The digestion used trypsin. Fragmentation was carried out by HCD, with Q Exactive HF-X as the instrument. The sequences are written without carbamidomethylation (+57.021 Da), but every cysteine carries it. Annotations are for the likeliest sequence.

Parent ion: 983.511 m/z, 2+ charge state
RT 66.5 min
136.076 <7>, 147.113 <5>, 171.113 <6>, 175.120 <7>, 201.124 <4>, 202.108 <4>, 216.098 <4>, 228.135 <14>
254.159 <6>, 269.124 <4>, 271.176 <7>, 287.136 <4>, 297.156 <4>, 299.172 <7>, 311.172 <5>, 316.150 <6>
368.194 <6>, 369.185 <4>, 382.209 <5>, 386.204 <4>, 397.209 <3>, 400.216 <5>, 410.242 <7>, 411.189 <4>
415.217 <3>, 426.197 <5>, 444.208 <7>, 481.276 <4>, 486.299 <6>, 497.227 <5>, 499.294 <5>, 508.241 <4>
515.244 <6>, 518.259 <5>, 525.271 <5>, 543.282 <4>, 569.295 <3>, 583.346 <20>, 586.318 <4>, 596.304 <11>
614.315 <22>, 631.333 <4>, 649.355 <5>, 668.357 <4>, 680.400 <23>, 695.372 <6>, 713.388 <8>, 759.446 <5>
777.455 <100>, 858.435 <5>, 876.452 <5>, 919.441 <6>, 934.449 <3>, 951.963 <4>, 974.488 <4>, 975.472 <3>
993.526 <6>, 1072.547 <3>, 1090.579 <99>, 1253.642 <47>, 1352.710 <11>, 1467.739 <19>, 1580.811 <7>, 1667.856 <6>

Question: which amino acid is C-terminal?
Lysine [K].

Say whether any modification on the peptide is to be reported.
None to report.

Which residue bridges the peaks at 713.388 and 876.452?
Observed difference: 163.064. Matching residue: tyrosine (Y). Residue mass: 163.063.

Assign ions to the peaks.
| m/z | ion |
|---|---|
| 147.113 | y1 +K |
| 583.346 | y5 |
| 680.400 | y6 +P |
| 777.455 | y7 +P |
| 993.526 | y9 +SE |
| 1090.579 | y10 +P |
| 1253.642 | y11 +Y |
| 1352.710 | y12 +V |
| 1467.739 | y13 +D |
| 1580.811 | y14 +L |
| 1667.856 | y15 +S |
| 171.113 | b2 +VA |
| 228.135 | b3 +G |
| 299.172 | b4 +A |
| 386.204 | b5 +S |
| 614.315 | b7 +LD |
| 713.388 | b8 +V |
| 876.452 | b9 +Y |
| 759.446 | y7-18 |
| 368.194 | b5-18 |
| 481.276 | b6-18 |
| 596.304 | b7-18 |
| 695.372 | b8-18 |
| 858.435 | b9-18 |
| 271.176 | a4 |
| 586.318 | a7 |
| 201.124 | internal-SL |
| 216.098 | internal-GAS |
| 287.136 | internal-AGAS |
| 316.150 | internal-SLD |
| 411.189 | internal-PSEP |
| 415.217 | internal-SLDV |
| 508.241 | internal-PSEPP |
| 518.259 | internal-PPPPE |
| 136.076 | Y immonium |

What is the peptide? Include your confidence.
VAGASLDVYPSEPPPPELK (prob. 0.99)

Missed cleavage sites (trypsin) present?
The peptide contains none.